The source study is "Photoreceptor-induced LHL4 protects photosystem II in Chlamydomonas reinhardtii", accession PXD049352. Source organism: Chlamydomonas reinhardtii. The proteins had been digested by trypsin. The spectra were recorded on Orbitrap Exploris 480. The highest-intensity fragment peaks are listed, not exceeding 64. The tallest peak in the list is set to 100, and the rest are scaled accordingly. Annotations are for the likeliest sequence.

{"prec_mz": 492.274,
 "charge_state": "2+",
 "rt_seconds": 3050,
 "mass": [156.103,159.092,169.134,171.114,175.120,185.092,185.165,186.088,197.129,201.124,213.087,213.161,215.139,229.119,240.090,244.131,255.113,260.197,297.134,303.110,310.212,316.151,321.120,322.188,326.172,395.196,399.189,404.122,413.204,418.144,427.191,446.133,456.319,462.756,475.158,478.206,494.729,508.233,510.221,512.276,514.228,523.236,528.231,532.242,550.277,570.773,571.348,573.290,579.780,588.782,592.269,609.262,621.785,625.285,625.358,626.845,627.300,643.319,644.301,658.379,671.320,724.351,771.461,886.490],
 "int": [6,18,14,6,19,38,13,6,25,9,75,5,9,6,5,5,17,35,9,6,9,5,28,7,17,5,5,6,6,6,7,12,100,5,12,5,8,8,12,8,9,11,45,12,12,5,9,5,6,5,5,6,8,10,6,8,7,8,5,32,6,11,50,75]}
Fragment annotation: 260.20 y2 +LK; 456.32 y4 +PV; 571.35 y5 +D; 658.38 y6 +S; 771.46 y7 +L; 886.49 y8 +D; 213.09 b2 +PD; 326.17 b3 +L; 413.20 b4 +S; 528.23 b5 +D; 625.29 b6 +P; 724.35 b7 +V; 395.20 b4-H2O; 510.22 b5-H2O; 185.09 a2; 169.13 int. PV-CO; 185.17 int. VL-CO; 197.13 int. PV; 201.12 int. LS; 213.16 int. VL; 229.12 int. DL; 310.21 int. PVL; 316.15 int. DLS; 399.19 int. SDPV
ID: PDLSDPVLK
Probability: 99%
Chemical formula: C44H74N10O15
Theoretical neutral mass: 982.5335 Da
Share of listed intensity explained: 64%
Backbone bonds with an ion: 7 of 8
Protein match: Cytochrome b6-f complex subunit 4 (petD, P23230)
Protein's organism: Chlamydomonas reinhardtii
Neutral mass: 982.533 Da
Order not shown by the fragments: L8-K9